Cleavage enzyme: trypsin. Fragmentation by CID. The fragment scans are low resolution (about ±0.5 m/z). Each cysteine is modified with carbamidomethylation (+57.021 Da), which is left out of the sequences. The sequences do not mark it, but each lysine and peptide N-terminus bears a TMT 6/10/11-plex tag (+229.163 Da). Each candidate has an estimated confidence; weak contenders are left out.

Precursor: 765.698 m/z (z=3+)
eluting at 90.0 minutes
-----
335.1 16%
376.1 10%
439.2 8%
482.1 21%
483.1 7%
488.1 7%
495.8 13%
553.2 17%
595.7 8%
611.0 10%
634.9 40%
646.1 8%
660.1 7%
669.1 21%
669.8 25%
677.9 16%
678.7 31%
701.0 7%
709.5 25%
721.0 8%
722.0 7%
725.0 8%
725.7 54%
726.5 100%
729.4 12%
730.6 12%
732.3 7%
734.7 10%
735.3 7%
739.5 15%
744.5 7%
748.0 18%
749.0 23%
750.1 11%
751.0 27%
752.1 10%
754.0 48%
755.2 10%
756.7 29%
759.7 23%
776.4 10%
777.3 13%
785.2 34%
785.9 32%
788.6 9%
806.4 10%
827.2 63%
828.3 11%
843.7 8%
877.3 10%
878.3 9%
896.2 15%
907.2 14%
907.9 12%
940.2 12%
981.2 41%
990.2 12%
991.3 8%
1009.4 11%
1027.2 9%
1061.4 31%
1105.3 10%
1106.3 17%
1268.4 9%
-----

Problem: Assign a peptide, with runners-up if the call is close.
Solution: YQDLQLDYSLTDEFCR
Probability: 99%

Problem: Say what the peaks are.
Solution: 335.1 is y2 +CR, 482.1 is y3 +F, 611.0 is y4 +E, 827.2 is y6 +TD, 940.2 is y7 +L, 1027.2 is y8 +S, 595.7 is y9(2+) +Y, 877.3 is b5, 1268.4 is b8 +LDY, 634.9 is b8(2+), 678.7 is b9(2+) +S, 734.7 is b10(2+) +L, 785.2 is b11(2+) +T, 981.2 is b14(2+) +DEF, 1061.4 is b15(2+) +C, 732.3 is b4-NH3, 725.7 is b10-H2O(2+), 776.4 is b11-H2O(2+), 759.7 is parent-H2O(3+), 483.1 is y3 13C, 828.3 is y6 13C

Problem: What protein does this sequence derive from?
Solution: Dedicator of cytokinesis protein 9 (Dock9, Q8BIK4), residues 1104 to 1119.

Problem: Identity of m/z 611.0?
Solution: The peak at m/z 611.0 is y4: the last 4 residues (EFCR), charge 1+.